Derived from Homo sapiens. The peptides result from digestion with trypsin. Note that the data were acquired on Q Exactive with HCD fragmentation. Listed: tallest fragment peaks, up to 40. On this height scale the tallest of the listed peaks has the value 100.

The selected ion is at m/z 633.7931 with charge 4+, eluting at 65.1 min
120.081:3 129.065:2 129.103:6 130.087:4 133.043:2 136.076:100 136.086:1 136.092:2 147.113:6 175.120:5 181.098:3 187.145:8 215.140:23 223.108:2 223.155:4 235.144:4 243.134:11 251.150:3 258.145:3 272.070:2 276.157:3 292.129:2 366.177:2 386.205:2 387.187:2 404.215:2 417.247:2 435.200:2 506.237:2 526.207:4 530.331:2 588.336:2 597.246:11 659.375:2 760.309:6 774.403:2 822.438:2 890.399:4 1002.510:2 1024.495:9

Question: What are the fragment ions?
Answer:
147.113,y1 +K
276.157,y2 +E
404.215,y3 +Q
588.336,y5 +AI
774.403,y7 +GE
1002.510,y9 +EV
251.150,b2 +HI
366.177,b3 +D
526.207,b4 +C[Carbamidomethyl]
597.246,b5 +A
760.309,b6 +Y
129.103,y1-H2O
130.087,y1-NH3
258.145,y2-H2O
386.205,y3-H2O
387.187,y3-NH3
223.155,a2
292.129,internal YQ
133.043,imm C(cam)
136.076,imm Y

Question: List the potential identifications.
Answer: HIDC[Carbamidomethyl]AYVYQNEHEVGEAIQEK - 0.99

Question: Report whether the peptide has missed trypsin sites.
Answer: Missed sites: 0.

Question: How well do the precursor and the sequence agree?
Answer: The m/z calculates to 633.7920, so the error is +1.8 ppm.

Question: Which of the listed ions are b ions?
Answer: b2, b3, b4, b5 and b6.